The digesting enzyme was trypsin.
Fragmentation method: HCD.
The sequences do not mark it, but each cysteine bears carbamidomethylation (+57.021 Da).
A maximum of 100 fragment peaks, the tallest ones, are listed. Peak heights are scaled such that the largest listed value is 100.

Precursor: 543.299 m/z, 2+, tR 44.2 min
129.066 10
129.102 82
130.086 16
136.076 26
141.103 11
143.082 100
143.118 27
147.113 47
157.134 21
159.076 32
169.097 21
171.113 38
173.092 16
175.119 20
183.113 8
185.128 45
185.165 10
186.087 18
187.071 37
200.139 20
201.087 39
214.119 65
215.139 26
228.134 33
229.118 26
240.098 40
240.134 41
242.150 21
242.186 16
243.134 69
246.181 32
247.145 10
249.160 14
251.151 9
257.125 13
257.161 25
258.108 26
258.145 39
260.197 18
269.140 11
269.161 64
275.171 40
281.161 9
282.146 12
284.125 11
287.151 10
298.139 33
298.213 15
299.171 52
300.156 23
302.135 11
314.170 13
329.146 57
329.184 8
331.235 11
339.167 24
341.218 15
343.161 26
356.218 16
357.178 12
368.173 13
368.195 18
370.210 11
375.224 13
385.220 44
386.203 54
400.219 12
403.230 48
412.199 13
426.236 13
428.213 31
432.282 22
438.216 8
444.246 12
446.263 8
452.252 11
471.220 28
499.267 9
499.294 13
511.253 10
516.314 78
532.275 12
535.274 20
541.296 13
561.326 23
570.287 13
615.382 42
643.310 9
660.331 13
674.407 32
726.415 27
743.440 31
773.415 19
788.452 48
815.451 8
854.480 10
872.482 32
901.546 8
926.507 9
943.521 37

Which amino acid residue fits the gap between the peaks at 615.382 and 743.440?
The two peaks differ by 128.058; this matches glutamine (Q), residue mass 128.059.

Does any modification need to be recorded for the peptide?
Yes, it bears carbamylation on the N-terminus.

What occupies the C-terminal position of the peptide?
The residue is lysine (K).

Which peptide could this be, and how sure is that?
[Carbamyl]-VAEQVLQQK (prob. 0.90)

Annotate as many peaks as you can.
147.113 -> y1 | 275.171 -> y2 | 403.230 -> y3 | 516.314 -> y4 | 615.382 -> y5 | 743.440 -> y6 | 872.482 -> y7 | 943.521 -> y8 | 143.082 -> b1 | 214.119 -> b2 | 343.161 -> b3 | 471.220 -> b4 | 570.287 -> b5 | 129.102 -> y1-H2O | 130.086 -> y1-NH3 | 257.161 -> y2-H2O | 258.145 -> y2-NH3 | 385.220 -> y3-H2O | 386.203 -> y3-NH3 | 726.415 -> y6-NH3 | 854.480 -> y7-H2O | 329.146 -> int(AEQ) | 339.167 -> int(EQV-H2O) | 341.218 -> int(QVL) | 357.178 -> int(EQV) | 370.210 -> int(LQQ) | 428.213 -> int(AEQV)